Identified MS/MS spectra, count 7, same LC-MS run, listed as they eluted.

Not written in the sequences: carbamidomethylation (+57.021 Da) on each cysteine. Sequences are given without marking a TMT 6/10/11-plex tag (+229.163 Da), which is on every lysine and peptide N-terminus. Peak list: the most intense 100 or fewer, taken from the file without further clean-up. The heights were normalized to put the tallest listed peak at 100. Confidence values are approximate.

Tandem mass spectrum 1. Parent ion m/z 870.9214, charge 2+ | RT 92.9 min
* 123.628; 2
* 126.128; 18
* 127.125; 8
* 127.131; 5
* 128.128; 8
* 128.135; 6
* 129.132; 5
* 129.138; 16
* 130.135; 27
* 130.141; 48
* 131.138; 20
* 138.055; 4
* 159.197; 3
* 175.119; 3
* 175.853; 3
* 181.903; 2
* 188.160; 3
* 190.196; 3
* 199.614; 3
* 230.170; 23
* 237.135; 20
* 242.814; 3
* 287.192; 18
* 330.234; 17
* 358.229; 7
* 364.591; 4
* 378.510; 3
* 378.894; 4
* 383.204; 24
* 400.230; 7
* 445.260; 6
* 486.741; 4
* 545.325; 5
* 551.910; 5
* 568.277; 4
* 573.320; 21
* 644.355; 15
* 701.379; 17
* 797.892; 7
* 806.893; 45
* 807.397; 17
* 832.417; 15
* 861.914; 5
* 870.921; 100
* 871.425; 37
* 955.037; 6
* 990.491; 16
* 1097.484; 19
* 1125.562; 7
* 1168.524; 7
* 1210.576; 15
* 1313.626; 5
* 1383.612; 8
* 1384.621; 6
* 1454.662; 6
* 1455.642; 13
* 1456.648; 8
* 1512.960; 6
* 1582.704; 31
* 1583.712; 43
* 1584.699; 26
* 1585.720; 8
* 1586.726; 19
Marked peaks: 400.230 y3, 1097.484 y10, 1168.524 y11, 1383.612 y13, 1454.662 y14, 287.192 b1, 358.229 b2, 445.260 b3, 573.320 b4, 644.355 b5, 701.379 b6, 832.417 b7, 990.491 b9, 1210.576 b11, 797.892 b14²⁺, 383.204 y3-NH3, 330.234 a2, 545.325 a4, 861.914 parent-H2O²⁺, 870.921 parent²⁺, 230.170 whole tag, 126.128 tag reporter, 127.125 tag reporter, 127.131 tag reporter, 128.128 tag reporter, 128.135 tag reporter, 129.132 tag reporter, 129.138 tag reporter, 130.135 tag reporter, 130.141 tag reporter, 131.138 tag reporter, 871.425 parent²⁺ iso1, 1384.621 y13 iso1
Sequences that fit:
1) GASQAGMTGYGMPRQ (confidence 0.99)
Backbone bonds with an ion: 11 of 14
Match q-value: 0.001

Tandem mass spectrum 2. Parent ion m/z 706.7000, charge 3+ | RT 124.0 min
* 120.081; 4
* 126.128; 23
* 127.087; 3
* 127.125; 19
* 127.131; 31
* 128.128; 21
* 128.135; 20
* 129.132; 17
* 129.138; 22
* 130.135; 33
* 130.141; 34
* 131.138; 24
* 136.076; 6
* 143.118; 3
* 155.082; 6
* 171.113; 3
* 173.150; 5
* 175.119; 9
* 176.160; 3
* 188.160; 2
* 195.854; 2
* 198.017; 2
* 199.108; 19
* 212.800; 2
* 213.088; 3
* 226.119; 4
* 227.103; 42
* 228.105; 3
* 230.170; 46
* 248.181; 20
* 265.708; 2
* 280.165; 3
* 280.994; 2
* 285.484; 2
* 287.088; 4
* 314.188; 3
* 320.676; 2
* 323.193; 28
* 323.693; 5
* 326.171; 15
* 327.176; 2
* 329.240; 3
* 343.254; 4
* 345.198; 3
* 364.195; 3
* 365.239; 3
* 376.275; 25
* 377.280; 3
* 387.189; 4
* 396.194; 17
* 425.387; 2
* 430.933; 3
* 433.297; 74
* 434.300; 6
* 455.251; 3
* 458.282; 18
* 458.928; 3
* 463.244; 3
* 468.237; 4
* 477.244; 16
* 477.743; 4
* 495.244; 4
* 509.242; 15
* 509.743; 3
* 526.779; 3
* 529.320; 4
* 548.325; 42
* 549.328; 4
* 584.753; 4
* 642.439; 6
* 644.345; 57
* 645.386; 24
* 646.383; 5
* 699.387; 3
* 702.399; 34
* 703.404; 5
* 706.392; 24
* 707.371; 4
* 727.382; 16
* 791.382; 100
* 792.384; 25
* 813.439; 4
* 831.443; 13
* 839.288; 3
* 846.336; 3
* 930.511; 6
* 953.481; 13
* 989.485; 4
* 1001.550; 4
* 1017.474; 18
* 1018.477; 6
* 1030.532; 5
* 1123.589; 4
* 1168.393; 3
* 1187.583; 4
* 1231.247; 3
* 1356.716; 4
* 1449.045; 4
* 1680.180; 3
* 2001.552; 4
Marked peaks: 376.275 y1, 433.297 y2, 548.325 y3, 323.193 y4²⁺, 702.399 y5, 831.443 y6, 930.511 y7, 1001.550 y8, 343.254 b1, 458.282 b2, 529.320 b3, 644.345 b4, 791.382 b5, 1017.474 b7, 1187.583 b9, 813.439 y6-H2O, 727.382 b5-CH4SO, 953.481 b7-CH4SO, 1123.589 b9-CH4SO, 989.485 a7, 127.087 internal GP-CO, 143.118 internal VA-CO, 155.082 internal GP, 171.113 internal VA, 199.108 internal PE-CO, 213.088 internal PN(+0.98), 227.103 internal PE, 326.171 internal PEV, 230.170 whole tag, 126.128 tag reporter, 127.125 tag reporter, 127.131 tag reporter, 128.128 tag reporter, 128.135 tag reporter, 129.132 tag reporter, 129.138 tag reporter, 130.135 tag reporter, 130.141 tag reporter, 131.138 tag reporter, 228.105 internal PE iso1, 323.693 y4²⁺ iso1, 327.176 internal PEV iso1, 377.280 y1 iso1, 434.300 y2 iso1, 549.328 y3 iso1, 703.404 y5 iso1, 792.384 b5 iso1, 1018.477 b7 iso1
Sequences that fit:
1) LDADM(+15.99)PEVAVEGPN(+0.98)GK via the M+1 peak (confidence 0.90)
Backbone bonds with an ion: 14 of 15

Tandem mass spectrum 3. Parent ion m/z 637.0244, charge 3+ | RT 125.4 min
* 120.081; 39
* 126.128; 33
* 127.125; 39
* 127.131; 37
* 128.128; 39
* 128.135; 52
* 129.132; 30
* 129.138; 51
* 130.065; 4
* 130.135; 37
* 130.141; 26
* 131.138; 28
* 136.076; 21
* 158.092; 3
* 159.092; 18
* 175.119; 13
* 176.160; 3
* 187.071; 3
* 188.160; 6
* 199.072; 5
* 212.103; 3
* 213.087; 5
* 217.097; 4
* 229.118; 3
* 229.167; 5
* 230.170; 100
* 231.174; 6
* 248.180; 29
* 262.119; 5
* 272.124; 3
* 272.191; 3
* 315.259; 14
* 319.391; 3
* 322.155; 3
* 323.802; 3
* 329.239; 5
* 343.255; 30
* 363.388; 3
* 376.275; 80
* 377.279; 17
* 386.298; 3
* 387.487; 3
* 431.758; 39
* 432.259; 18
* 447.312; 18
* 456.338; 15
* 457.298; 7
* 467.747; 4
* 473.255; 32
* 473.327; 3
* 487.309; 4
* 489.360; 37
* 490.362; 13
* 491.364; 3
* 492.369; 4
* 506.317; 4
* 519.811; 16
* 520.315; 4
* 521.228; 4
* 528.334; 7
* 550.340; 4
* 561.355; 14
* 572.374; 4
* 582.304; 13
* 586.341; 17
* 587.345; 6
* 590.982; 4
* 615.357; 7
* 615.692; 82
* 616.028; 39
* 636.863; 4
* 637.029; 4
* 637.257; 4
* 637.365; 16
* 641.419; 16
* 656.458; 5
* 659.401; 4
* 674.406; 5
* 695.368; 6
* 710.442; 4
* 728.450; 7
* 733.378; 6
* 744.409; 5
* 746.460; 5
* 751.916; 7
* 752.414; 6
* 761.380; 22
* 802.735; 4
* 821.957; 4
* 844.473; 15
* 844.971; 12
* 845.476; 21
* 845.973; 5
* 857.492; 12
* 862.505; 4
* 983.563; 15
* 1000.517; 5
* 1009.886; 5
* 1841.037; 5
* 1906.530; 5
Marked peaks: 376.275 y1, 489.360 y2, 746.460 y4, 329.239 b1, 457.298 b2, 528.334 b3, 641.419 b4, 728.450 b5, 857.492 b6, 710.442 b5-H2O, 615.357 parent-CH4SO³⁺, 230.170 whole tag, 126.128 tag reporter, 127.125 tag reporter, 127.131 tag reporter, 128.128 tag reporter, 128.135 tag reporter, 129.132 tag reporter, 129.138 tag reporter, 130.135 tag reporter, 130.141 tag reporter, 131.138 tag reporter, 231.174 whole tag iso1, 377.279 y1 iso1, 490.362 y2 iso1, 491.364 y2 iso2, 615.692 parent-CH4SO³⁺ iso1, 616.028 parent-CH4SO³⁺ iso2
Sequences that fit:
1) VQALSEM(+15.99)ASEQLK via the M+1 peak (confidence 0.99)
Backbone bonds with an ion: 9 of 12
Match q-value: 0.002

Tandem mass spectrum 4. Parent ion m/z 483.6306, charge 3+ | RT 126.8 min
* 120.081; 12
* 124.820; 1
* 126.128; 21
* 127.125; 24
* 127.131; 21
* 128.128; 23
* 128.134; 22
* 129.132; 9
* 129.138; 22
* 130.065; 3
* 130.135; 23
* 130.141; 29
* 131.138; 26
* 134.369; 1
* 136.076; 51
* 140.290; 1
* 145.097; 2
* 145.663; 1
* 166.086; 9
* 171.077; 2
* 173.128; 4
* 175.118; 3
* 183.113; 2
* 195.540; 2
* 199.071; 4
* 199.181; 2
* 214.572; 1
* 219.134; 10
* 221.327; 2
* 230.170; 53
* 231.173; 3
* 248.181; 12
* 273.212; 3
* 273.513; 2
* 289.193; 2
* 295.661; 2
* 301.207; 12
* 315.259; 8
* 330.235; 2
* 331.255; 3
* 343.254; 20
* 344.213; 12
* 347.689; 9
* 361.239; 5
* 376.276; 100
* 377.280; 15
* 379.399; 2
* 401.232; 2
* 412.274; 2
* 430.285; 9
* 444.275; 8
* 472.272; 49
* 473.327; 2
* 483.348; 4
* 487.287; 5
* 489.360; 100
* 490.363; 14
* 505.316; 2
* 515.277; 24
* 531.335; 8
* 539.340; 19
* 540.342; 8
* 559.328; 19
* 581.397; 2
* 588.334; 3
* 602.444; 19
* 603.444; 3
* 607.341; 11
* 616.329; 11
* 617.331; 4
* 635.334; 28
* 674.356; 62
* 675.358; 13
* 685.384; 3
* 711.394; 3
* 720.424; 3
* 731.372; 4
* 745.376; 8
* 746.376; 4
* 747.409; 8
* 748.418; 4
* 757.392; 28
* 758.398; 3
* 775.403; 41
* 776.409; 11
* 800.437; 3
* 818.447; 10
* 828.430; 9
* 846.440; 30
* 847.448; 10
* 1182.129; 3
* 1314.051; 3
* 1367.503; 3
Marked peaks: 376.276 y1, 489.360 y2, 602.444 y3, 343.254 b1, 430.285 b2, 559.328 b3, 674.356 b4, 775.403 b5, 846.440 b6, 412.274 b2-H2O, 757.392 b5-H2O, 828.430 b6-H2O, 315.259 a1, 531.335 a3, 747.409 a5, 818.447 a6, 230.170 whole tag, 126.128 tag reporter, 127.125 tag reporter, 127.131 tag reporter, 128.128 tag reporter, 128.134 tag reporter, 129.132 tag reporter, 129.138 tag reporter, 130.135 tag reporter, 130.141 tag reporter, 131.138 tag reporter, 231.173 whole tag iso1, 377.280 y1 iso1, 490.363 y2 iso1, 603.444 y3 iso1, 675.358 b4 iso1, 748.418 a5 iso1, 758.398 b5-H2O iso1, 776.409 b5 iso1, 847.448 b6 iso1
Sequences that fit:
1) ISEDTAILK via the M+1 peak (confidence 0.99)
Backbone bonds with an ion: 8 of 8
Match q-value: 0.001

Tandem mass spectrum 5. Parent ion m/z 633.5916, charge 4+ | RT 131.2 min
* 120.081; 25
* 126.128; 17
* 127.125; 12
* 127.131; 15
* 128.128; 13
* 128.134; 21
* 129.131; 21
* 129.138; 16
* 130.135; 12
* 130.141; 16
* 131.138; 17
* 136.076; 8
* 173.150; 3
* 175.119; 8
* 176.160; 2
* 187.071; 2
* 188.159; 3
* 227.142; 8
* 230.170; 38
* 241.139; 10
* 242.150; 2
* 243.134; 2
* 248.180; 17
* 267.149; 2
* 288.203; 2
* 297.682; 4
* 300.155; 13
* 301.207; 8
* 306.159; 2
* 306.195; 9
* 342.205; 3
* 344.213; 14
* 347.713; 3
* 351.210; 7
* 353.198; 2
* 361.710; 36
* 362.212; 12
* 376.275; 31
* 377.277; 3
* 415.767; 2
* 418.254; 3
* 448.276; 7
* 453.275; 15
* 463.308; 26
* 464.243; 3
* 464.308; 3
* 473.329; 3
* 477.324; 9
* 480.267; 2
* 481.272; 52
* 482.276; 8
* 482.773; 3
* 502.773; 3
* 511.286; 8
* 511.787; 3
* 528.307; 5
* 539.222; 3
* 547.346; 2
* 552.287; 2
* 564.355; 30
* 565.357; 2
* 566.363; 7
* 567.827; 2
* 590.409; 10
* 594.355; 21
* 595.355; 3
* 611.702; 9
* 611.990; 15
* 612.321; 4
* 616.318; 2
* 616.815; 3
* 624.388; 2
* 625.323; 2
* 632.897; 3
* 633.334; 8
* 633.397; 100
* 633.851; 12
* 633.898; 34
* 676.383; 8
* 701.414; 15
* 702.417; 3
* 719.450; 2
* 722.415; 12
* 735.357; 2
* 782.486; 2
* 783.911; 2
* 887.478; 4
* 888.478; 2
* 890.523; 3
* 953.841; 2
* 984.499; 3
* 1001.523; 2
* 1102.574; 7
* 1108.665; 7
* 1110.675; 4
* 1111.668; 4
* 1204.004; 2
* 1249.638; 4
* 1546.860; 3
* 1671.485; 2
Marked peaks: 376.275 y1, 463.308 y2, 564.355 y3, 701.414 y4, 351.210 y4²⁺, 887.478 y6, 1001.523 y7, 1102.574 y8, 1249.638 y9, 625.323 y9²⁺, 783.911 y12²⁺, 344.213 b1, 481.272 b2, 241.139 b2²⁺, 594.355 b3, 297.682 b3²⁺, 722.415 b4, 361.710 b4²⁺, 418.254 b5²⁺, 511.286 b7²⁺, 567.827 b8²⁺, 342.205 y4-H2O²⁺, 984.499 y7-NH3, 616.318 y9-H2O²⁺, 616.815 y9-NH3²⁺, 464.243 b2-NH3, 353.198 b4-NH3²⁺, 502.773 b7-NH3²⁺, 453.275 a2, 566.363 a3, 187.071 internal EG, 242.150 internal LQ, 243.134 internal LE, 300.155 internal LEG, 120.081 imm(F), 230.170 whole tag, 126.128 tag reporter, 127.125 tag reporter, 127.131 tag reporter, 128.128 tag reporter, 128.134 tag reporter, 129.131 tag reporter, 129.138 tag reporter, 130.135 tag reporter, 130.141 tag reporter, 131.138 tag reporter, 362.212 b4²⁺ iso1, 377.277 y1 iso1, 464.308 y2 iso1, 482.276 b2 iso1, 511.787 b7²⁺ iso1, 565.357 y3 iso1, 595.355 b3 iso1, 702.417 y4 iso1, 888.478 y6 iso1
Sequences that fit:
1) NHLQLEGLFFTNGEHTSK via the M+1 peak (confidence 0.99)
Backbone bonds with an ion: 16 of 17
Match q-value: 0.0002

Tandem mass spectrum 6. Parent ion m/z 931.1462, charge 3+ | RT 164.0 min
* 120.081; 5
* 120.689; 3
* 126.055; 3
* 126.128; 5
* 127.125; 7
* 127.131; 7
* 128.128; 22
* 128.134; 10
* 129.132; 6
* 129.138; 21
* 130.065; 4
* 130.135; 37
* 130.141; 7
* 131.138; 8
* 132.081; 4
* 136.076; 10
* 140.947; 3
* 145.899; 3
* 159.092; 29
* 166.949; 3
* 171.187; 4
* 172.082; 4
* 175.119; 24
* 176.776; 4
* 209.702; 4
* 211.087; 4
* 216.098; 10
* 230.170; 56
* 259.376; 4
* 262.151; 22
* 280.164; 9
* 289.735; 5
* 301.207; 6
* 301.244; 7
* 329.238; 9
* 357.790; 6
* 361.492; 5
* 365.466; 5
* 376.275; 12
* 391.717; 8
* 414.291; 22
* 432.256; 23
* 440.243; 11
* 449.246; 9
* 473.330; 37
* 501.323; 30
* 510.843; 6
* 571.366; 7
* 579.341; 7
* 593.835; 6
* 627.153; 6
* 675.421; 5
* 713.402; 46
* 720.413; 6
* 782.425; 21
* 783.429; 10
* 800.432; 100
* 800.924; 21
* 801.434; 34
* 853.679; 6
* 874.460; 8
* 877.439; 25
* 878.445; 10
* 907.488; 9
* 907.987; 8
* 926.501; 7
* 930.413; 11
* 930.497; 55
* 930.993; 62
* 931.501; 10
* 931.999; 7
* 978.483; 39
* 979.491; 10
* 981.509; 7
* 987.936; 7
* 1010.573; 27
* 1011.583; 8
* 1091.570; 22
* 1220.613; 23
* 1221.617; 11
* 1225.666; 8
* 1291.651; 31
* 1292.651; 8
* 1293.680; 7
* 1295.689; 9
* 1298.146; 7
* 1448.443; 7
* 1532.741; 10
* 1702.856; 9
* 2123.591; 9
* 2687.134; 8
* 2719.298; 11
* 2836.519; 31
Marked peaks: 175.119 y1, 262.151 y2, 432.256 y4, 877.439 y8, 978.483 y9, 1091.570 y10, 1220.613 y11, 1291.651 y12, 301.207 b1, 414.291 b2, 501.323 b3, 713.402 b5, 800.432 b6, 1010.573 b8, 1225.666 b10, 782.425 b6-H2O, 473.330 a3, 216.098 internal SQ, 159.092 imm(W), 230.170 whole tag, 126.128 tag reporter, 127.125 tag reporter, 127.131 tag reporter, 128.128 tag reporter, 128.134 tag reporter, 129.132 tag reporter, 129.138 tag reporter, 130.135 tag reporter, 130.141 tag reporter, 131.138 tag reporter, 783.429 b6-H2O iso1, 801.434 b6 iso1, 878.445 y8 iso1, 979.491 y9 iso1, 1011.583 b8 iso1, 1221.617 y11 iso1, 1292.651 y12 iso1
Sequences that fit:
1) AISPDSPISQSWAEITSQTEGLSR via the M+2 peak (confidence 0.99)
Backbone bonds with an ion: 15 of 23
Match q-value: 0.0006

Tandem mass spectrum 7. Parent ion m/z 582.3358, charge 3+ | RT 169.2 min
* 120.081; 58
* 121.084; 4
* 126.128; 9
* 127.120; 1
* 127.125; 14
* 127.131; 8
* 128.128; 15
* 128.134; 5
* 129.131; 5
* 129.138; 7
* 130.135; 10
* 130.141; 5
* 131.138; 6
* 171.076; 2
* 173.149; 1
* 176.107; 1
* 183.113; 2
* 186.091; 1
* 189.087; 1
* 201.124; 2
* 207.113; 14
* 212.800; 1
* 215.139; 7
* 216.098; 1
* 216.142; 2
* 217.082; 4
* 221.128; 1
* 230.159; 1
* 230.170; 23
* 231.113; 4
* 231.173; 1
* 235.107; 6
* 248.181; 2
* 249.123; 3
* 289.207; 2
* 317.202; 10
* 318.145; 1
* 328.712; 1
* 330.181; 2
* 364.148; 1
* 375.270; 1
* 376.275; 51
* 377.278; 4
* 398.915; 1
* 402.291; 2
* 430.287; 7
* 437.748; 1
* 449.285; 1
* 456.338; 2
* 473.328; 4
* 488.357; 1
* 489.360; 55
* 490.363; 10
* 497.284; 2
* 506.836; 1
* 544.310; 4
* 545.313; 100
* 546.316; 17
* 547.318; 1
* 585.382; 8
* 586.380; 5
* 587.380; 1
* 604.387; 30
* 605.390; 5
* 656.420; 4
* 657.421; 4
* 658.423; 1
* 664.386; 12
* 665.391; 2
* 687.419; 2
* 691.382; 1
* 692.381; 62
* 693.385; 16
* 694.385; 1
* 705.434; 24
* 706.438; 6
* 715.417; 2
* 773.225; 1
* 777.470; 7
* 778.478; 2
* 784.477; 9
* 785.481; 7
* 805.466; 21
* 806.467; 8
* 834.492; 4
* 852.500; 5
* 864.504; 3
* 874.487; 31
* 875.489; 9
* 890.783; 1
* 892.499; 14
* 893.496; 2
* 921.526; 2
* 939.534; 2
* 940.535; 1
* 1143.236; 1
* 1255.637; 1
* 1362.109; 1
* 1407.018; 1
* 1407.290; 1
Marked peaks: 376.275 y1, 489.360 y2, 604.387 y3, 705.434 y4, 852.500 y5, 939.534 y6, 317.202 b1, 430.287 b2, 545.313 b3, 692.381 b4, 805.466 b5, 892.499 b6, 1255.637 b9, 586.380 y3-H2O, 687.419 y4-H2O, 834.492 y5-H2O, 921.526 y6-H2O, 874.487 b6-H2O, 289.207 a1, 402.291 a2, 664.386 a4, 777.470 a5, 864.504 a6, 183.113 internal LS-H2O, 189.087 internal TD-CO, 201.124 internal LS, 207.113 internal SF-CO, 217.082 internal TD, 221.128 internal FT-CO, 231.113 internal FT-H2O, 235.107 internal SF, 249.123 internal FT, 364.148 internal FTD, 120.081 imm(F), 230.170 whole tag, 126.128 tag reporter, 127.120 tag reporter, 127.125 tag reporter, 127.131 tag reporter, 128.128 tag reporter, 128.134 tag reporter, 129.131 tag reporter, 129.138 tag reporter, 130.135 tag reporter, 130.141 tag reporter, 131.138 tag reporter, 121.084 imm(F) iso1, 231.173 whole tag iso1, 377.278 y1 iso1, 490.363 y2 iso1, 546.316 b3 iso1, 547.318 b3 iso2, 587.380 y3-H2O iso1, 605.390 y3 iso1, 665.391 a4 iso1, 693.385 b4 iso1, 694.385 b4 iso2, 706.438 y4 iso1, 778.478 a5 iso1, 806.467 b5 iso1, 875.489 b6-H2O iso1, 893.496 b6 iso1, 940.535 y6 iso1
Sequences that fit:
1) SLDFLSFTDLK via the M+1 peak (confidence 0.99)
Backbone bonds with an ion: 10 of 10
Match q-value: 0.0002

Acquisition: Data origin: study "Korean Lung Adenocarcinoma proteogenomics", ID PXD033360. The sample derives from Homo sapiens. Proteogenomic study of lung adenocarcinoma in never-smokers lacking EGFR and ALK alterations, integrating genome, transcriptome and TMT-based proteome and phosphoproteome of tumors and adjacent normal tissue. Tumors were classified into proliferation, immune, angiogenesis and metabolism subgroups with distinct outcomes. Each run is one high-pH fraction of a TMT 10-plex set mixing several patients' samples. Sample details: material: lung tissue; clinical group: never-smoker lung adenocarcinoma without EGFR or ALK alteration; extract: tryptic peptides, high-pH reversed-phase fraction, global proteome; fraction: 12. Digestion of the proteins employed trypsin. Instrument: Q Exactive; fragmentation: HCD.